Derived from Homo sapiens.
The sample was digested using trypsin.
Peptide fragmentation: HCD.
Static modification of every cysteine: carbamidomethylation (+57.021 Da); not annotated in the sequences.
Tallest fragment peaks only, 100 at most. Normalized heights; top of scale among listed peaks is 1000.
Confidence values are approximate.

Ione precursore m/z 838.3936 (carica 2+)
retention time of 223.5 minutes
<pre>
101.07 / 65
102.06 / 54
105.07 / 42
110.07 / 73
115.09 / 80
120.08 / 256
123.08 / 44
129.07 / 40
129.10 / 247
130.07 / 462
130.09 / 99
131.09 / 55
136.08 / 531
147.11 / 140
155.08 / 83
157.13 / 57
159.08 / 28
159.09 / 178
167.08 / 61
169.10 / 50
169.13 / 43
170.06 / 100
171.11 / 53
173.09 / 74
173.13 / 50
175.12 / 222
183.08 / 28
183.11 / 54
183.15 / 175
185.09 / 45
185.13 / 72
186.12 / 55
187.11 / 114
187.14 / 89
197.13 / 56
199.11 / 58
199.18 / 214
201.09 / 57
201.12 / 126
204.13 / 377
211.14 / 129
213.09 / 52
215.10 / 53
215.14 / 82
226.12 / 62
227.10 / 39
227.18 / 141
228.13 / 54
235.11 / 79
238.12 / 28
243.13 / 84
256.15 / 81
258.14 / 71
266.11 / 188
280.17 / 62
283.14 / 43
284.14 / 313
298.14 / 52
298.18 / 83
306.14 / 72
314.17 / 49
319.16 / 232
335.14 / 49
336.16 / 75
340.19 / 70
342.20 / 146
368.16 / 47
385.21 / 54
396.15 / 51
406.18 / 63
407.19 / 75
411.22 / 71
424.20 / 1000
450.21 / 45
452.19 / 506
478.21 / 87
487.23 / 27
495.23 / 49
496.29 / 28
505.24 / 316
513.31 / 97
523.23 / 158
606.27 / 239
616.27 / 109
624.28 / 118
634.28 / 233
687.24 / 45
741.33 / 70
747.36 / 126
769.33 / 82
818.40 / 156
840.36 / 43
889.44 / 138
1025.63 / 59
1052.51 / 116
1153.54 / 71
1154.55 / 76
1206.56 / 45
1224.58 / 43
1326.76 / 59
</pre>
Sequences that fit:
* (-17.03)-QGPWATYAAIEWDGK 0.99
Modified residues: cyclisation to pyroglutamate on the N-terminus
Molecular formula: C79H106N18O23
Bond coverage: 12 of 14
Protein match: Structural maintenance of chromosomes flexible hinge domain-containing protein 1 (SMCHD1, A6NHR9)
Position in protein: 593-607
Measured neutral mass: 1674.773 Da
Interpreted peaks: 424.20 = a4 | 136.08 = Imm-Y | 452.19 = b4 | 204.13 = y2 | 505.24 = y4 | 129.10 = y1-18 | 606.27 = b6-18 | 634.28 = y5 | 319.16 = y3 | 266.11 = b3 | 159.09 = Imm-W | 523.23 = b5 | 818.40 = y7 | 147.11 = y1 | 889.44 = y8 | 747.36 = y6 | 624.28 = b6 | 1052.51 = y9 | 187.11 = y2-17 | 616.27 = y5-18 | 130.09 = y1-17 | 769.33 = b7-18 | 407.19 = internal ATYA | 336.16 = internal ATY | 306.14 = internal YAA | 101.07 = Imm-Q | 186.12 = y2-18 | 385.21 = internal AAIE | 102.06 = Imm-E | 314.17 = internal AIE | 1224.58 = y11 | 238.12 = a3 | 487.23 = y4-18